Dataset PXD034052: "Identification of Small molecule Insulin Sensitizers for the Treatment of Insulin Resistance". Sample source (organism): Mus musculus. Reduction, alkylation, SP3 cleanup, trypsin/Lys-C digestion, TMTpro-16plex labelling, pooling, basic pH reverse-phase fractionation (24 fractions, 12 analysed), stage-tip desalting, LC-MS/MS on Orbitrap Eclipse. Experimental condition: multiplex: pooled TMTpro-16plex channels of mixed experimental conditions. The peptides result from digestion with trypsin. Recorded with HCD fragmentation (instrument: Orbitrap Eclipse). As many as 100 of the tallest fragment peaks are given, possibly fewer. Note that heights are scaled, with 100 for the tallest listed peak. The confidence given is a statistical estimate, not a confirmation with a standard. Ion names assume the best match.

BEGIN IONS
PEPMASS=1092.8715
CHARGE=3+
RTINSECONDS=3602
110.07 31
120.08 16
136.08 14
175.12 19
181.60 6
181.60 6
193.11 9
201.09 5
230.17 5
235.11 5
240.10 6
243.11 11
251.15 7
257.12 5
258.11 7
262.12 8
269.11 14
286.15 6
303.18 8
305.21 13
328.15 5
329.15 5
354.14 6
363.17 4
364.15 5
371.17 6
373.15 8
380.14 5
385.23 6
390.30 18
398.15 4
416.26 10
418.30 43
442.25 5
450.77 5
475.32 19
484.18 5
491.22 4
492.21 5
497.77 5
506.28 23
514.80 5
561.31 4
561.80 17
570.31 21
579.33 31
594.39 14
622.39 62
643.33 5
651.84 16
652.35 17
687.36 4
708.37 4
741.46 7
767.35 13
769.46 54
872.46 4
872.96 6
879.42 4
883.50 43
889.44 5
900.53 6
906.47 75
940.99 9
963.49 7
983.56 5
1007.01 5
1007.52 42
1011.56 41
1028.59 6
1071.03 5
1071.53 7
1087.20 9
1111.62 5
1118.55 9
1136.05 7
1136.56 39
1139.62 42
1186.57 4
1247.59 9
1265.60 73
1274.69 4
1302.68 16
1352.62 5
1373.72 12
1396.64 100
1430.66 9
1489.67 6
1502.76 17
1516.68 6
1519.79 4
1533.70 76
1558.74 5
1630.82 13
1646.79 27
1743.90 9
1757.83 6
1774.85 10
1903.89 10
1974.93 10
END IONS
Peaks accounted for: y1 +R at 175.12; y2 +Q at 303.18; y3 +L at 416.26; y4 +Y at 579.33; y5 +E at 708.37; y7 +PT at 906.47; y8 +T at 1007.52; y9 +E at 1136.56; y10 +E at 1265.60; y11 +M at 1396.64; y12 +H at 1533.70; y12++ at 767.35; y13 +L at 1646.79; y14 +Q at 1774.85; y15 +E at 1903.89; y16 +A at 1974.93; b1 +[+304.2071]-I at 418.30; b2 +G at 475.32; b3 +F at 622.39; b4 +F at 769.46; b5 +N at 883.50; b6 +Q at 1011.56; b7 +Q at 1139.62; b8 +Y at 1302.68; b9 +A at 1373.72; b10 +E at 1502.76; b11 +Q at 1630.82; b12 +L at 1743.90; b13++ +H at 940.99; b15++ +ME at 1071.03; y2-NH3 at 286.15; y7-NH3 at 889.44; y9-H2O at 1118.55; y10-H2O at 1247.59; y12-NH3 at 1516.68; y14-NH3 at 1757.83; y14-NH3++ at 879.42; a1 at 390.30; a3 at 594.39; a4 at 741.46; a6 at 983.56; a7 at 1111.62; a8 at 1274.69; p-NH3+++ at 1087.20; internal AE at 201.09; internal YA at 235.11; internal EQ-H2O at 240.10; internal NQ at 243.11; internal LH at 251.15; internal QQ at 257.12; internal EQ at 258.11; internal FN at 262.12; internal HM at 269.11; internal ETP at 328.15; internal AEQ at 329.15; internal QYA at 363.17; internal YAE at 364.15; internal NQQ at 371.17; internal HME-H2O at 380.14; internal HME at 398.15; internal PTEY at 491.22; internal QYAE at 492.21; immonium H at 110.07; immonium F at 120.08; immonium Y at 136.08; whole tag at 305.21; b15++ 13C at 1071.53
Proposed peptide: [+304.2071]-IGFFNQQYAEQLHMEETPTEYLQR
Certainty: 0.99
PTMs: a TMTpro tag on the N-terminus
Chemical formula: C141[13C]7H219N35[15N]2O45S
Monoisotopic mass: 3275.5882 Da
Explained intensity: 83%
Bonds covered: 22 of 23
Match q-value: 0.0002
Observed mass: 3275.593 Da
Order not fixed by the main ion series: P18-T19